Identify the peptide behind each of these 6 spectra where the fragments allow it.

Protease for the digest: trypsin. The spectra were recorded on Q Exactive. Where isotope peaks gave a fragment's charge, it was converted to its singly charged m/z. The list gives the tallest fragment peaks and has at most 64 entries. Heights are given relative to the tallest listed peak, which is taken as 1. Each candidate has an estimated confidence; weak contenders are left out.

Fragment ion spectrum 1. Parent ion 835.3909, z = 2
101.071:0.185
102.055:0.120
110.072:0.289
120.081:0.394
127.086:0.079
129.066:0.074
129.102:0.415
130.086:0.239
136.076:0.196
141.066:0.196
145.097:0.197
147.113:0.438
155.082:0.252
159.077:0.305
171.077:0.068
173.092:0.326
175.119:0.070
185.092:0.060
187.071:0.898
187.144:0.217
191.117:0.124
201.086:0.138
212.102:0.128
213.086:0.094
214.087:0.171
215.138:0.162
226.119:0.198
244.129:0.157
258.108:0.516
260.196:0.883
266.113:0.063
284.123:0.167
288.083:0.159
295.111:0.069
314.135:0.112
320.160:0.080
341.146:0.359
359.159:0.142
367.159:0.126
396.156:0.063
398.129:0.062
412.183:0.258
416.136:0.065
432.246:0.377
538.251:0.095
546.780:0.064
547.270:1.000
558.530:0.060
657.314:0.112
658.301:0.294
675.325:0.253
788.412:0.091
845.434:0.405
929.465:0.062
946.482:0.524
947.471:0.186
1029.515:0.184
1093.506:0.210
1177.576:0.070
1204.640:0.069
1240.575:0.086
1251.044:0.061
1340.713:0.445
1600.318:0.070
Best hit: GEATAFM(ox)TGIQN(deam)GDLK - 0.99
Explained peaks: y_1 147.113 | y_2 260.196 | y_4 432.246 | y_5 547.270 | y_6 675.325 | y_7 788.412 | y_8 845.434 | y_9 946.482 | y_10 1093.506 | y_11 1240.575 | b_2 187.071 | b_3 258.108 | b_4 359.159 | y_1-H2O 129.102 | y_1-NH3 130.086 | y_6-H2O 657.314 | y_6-NH3 658.301 | y_10-CH4SO 1029.515 | y_10-H2O²⁺ 538.251 | b_4-H2O 341.146 | b_5-H2O 412.183 | a_2 159.077 | int. AT-CO 145.097 | int. AT-H2O 155.082 | int. AT 173.092 | int. EA 201.086 | int. ATA-H2O 226.119 | int. ATA 244.129 | int. N(deam)GD 288.083 | int. FM(ox) 295.111 | int. TAF 320.160 | int. FM(ox)T 396.156 | imm(Q) 101.071 | imm(E) 102.055 | imm(F) 120.081

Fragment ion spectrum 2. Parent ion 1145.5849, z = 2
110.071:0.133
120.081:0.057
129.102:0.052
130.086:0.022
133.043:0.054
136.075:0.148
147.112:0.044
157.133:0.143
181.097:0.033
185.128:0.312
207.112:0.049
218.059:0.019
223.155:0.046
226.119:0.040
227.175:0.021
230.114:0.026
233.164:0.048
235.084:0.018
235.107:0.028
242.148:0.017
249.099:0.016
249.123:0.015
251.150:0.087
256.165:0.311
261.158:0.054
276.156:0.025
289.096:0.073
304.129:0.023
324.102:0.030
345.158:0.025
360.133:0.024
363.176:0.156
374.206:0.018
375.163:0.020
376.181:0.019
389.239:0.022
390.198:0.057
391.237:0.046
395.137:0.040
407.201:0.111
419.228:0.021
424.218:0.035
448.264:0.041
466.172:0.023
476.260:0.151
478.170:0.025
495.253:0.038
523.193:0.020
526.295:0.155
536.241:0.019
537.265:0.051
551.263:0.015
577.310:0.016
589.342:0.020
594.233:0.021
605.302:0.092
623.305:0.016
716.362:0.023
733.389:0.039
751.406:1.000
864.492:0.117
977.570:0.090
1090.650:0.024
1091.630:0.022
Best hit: AIAYC(cam)GATDEFILIPQHIEK picked at isotope +1 - 0.99
Explained peaks: y_1 147.112 | y_2 276.156 | y_3 389.239 | y_4 526.295 | y_6 751.406 | y_7 864.492 | y_8 977.570 | y_9 1090.650 | b_2 185.128 | b_3 256.165 | b_4 419.228 | y_1-H2O 129.102 | y_1-NH3 130.086 | y_6-H2O 733.389 | a_2 157.133 | int. AY-CO 207.112 | int. C(cam)G 218.059 | int. HI-CO 223.155 | int. PQ 226.119 | int. IL 227.175 | int. GAT 230.114 | int. FI-CO 233.164 | int. AY 235.107 | int. HI 251.150 | int. FI 261.158 | int. C(cam)GA 289.096 | int. YC(cam) 324.102 | int. PQH 363.176 | int. EFI 390.198 | int. AYC(cam) 395.137 | int. IPQH 476.260 | int. PQHIE 605.302 | imm(H) 110.071 | imm(F) 120.081 | imm(C(cam)) 133.043 | imm(Y) 136.075

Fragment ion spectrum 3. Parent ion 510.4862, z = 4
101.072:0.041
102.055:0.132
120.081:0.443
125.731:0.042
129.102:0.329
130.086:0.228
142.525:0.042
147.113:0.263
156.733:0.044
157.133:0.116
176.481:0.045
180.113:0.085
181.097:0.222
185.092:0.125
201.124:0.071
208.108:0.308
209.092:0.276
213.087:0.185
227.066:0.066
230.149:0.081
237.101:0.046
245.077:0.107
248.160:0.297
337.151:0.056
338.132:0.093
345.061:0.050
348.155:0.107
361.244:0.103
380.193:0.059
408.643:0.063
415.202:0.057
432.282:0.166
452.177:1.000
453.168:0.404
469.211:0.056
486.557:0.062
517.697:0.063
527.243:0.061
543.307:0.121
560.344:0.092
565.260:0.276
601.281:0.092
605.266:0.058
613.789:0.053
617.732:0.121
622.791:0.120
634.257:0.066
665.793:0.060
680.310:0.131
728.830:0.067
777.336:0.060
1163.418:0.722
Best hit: QPEDIPDFAEAIDQALTK, carrying a calcium ion in place of two protons (+37.947 Da) at an undetermined site - 0.40
Explained peaks: y_1 147.113 | y_2 248.160 | y_3 361.244 | y_4 432.282 | y_5 560.344 | y_11²⁺ 622.791 | y_12²⁺ 680.310 | y_13²⁺ 728.830 | y_1-H2O 129.102 | y_1-NH3 130.086 | y_2-H2O 230.149 | y_5-NH3 543.307 | y_11-H2O²⁺ 613.789 | b_2-H2O 208.108 | b_2-NH3 209.092 | b_3-H2O 337.151 | b_3-NH3 338.132 | b_4-H2O 452.177 | b_4-NH3 453.168 | b_5-H2O 565.260 | b_7-H2O 777.336 | b_10-NH3 1163.418 | a_1 101.072 | int. PD-CO 185.092 | int. PD 213.087 | int. ED-H2O 227.066 | int. ED 245.077 | imm(E) 102.055 | imm(F) 120.081

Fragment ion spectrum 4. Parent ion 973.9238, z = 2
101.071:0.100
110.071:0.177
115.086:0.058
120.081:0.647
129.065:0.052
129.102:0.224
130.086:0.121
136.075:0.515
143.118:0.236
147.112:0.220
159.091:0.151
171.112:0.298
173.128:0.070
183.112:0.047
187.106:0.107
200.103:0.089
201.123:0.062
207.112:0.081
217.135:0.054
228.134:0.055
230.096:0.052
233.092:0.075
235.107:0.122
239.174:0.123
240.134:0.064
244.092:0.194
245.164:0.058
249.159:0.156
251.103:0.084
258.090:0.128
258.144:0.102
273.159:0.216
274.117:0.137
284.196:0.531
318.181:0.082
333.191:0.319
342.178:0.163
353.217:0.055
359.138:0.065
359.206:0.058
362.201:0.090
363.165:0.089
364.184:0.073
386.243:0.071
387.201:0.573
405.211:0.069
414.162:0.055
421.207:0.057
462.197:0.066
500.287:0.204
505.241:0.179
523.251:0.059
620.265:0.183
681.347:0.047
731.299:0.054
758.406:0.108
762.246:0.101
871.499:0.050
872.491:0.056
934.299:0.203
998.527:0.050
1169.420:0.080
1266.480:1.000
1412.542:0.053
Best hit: GLIYSFPC(cam)TC(cam)QN(deam)GDWK - 0.99
Explained peaks: y_1 147.112 | y_2 333.191 | y_4 505.241 | y_5 620.265 | y_9 1169.420 | y_10 1266.480 | b_2 171.112 | b_3 284.196 | y_1-H2O 129.102 | y_1-NH3 130.086 | y_6-NH3 731.299 | a_2 143.118 | int. SF-CO 207.112 | int. PC(cam)-CO 230.096 | int. YS-H2O 233.092 | int. SF 235.107 | int. QN(deam) 244.092 | int. YS 251.103 | int. PC(cam) 258.090 | int. PC(cam)T 359.138 | int. IYS 364.184 | imm(Q) 101.071 | imm(F) 120.081 | imm(Y) 136.075 | imm(W) 159.091

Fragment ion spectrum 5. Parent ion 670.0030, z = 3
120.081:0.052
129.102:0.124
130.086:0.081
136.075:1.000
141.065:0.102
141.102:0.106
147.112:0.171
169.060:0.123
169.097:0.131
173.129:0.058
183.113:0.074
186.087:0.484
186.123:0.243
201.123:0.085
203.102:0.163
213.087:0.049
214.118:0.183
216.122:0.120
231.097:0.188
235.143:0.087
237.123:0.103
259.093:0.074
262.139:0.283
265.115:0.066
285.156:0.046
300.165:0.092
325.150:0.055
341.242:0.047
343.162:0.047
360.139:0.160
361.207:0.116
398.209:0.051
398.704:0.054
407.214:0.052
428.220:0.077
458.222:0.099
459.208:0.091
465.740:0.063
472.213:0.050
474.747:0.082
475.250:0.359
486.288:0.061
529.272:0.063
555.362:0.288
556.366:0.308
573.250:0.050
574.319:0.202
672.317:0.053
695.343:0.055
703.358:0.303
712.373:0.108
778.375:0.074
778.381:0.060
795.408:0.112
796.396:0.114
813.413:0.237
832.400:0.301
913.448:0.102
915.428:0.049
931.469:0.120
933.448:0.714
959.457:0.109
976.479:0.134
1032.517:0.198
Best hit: ANVNK(cam)QTYVTEEVNVDK - 0.70
Explained peaks: y_1 147.112 | y_2 262.139 | y_3 361.207 | y_4 475.250 | y_5 574.319 | y_6 703.358 | y_7 832.400 | y_8 933.448 | y_9 1032.517 | b_2 186.087 | b_3 285.156 | b_6 712.373 | b_7 813.413 | b_7²⁺ 407.214 | b_8 976.479 | y_1-H2O 129.102 | y_1-NH3 130.086 | y_4-NH3 458.222 | y_8-H2O 915.428 | b_2-NH3 169.060 | b_6-NH3 695.343 | b_7-H2O 795.408 | b_7-NH3 796.396 | b_7-H2O²⁺ 398.209 | b_7-NH3²⁺ 398.704 | b_8-NH3 959.457 | b_9-H2O²⁺ 529.272 | int. VT-CO 173.129 | int. VT-H2O 183.113 | int. NV-CO 186.123 | int. VT 201.123 | int. TE-CO 203.102 | int. TE-H2O 213.087 | int. NV 214.118 | int. TE 231.097 | int. TY-CO 237.123 | int. EE 259.093 | int. TY 265.115 | int. NK(cam) 300.165 | int. EVN-H2O 325.150 | int. EVN 343.162 | int. TEE 360.139 | int. VTEE 459.208 | imm(Y) 136.075

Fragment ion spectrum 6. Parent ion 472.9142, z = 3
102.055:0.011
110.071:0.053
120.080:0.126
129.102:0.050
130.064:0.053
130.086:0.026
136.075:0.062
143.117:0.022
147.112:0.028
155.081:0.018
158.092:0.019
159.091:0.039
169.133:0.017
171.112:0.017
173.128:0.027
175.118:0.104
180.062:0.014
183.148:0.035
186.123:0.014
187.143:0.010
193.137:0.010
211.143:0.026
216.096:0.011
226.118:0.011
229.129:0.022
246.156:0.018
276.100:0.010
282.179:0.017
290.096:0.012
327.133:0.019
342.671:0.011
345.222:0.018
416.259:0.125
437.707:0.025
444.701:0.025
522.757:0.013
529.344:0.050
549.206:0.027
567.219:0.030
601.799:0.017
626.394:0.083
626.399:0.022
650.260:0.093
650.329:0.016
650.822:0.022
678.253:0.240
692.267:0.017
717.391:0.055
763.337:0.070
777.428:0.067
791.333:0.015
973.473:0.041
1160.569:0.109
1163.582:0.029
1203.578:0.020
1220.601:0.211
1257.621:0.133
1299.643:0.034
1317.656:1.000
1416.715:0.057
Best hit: VPGAWEIPLAVAR with a calcium ion in place of two protons (+37.947 Da) (unlocalised) - 0.90
Explained peaks: y_1 175.118 | y_2 246.156 | y_3 345.222 | y_4 416.259 | y_5 529.344 | y_6 626.399 | y_10 1163.582 | y_11 1220.601 | y_12 1317.656 | b_6 678.253 | b_7 791.333 | y_1-NH3 158.092 | y_2-NH3 229.129 | y_11-NH3 1203.578 | y_11-H2O²⁺ 601.799 | y_12-H2O 1299.643 | y_12-H2O²⁺ 650.329 | y_12-NH3²⁺ 650.822 | a_2 169.133 | a_6 650.260 | a_7 763.337 | precursor 1416.715 | int. AV-CO 143.117 | int. PG 155.081 | int. AV 171.112 | int. IP-CO 183.148 | int. IP 211.143 | int. PGA 226.118 | int. PLA 282.179 | int. PGAWE(ca)I 692.267 | imm(W) 159.091